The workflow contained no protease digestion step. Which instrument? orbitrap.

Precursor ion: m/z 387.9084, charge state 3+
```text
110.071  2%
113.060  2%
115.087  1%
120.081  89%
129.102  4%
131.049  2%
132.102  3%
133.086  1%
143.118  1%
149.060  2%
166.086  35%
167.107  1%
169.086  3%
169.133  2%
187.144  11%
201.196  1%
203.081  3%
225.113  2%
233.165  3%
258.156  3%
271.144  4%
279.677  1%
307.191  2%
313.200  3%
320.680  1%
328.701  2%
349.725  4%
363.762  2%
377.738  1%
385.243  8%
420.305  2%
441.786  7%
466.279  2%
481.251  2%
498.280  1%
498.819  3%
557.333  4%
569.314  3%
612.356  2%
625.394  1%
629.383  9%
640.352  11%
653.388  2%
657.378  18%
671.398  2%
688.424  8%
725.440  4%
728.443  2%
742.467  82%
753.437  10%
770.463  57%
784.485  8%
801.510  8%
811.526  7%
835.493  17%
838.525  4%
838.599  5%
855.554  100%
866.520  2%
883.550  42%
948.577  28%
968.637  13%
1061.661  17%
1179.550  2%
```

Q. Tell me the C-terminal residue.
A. Phenylalanine (F)

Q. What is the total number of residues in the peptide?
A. Residues: 10.

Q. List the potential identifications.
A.
1. TRTRAALLLF, secure

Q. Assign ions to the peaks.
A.
| m/z | ion |
|---|---|
| 120.081 | imm. F |
| 166.086 | y(1) |
| 258.156 | b(2) |
| 320.680 | b(6)-NH3++ |
| 498.280 | b(4)-NH3 |
| 498.819 | b(9)++ |
| 569.314 | b(5)-NH3 |
| 629.383 | a(6) |
| 640.352 | b(6)-NH3 |
| 657.378 | b(6) |
| 742.467 | a(7) |
| 753.437 | b(7)-NH3 |
| 770.463 | b(7) |
| 855.554 | a(8) |
| 866.520 | b(8)-NH3 |
| 883.550 | b(8) |

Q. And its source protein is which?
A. Integrin alpha-X (ITGAX, P20702), residues 2 to 11.

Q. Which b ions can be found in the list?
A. b2, b6, b7, b8 and b9.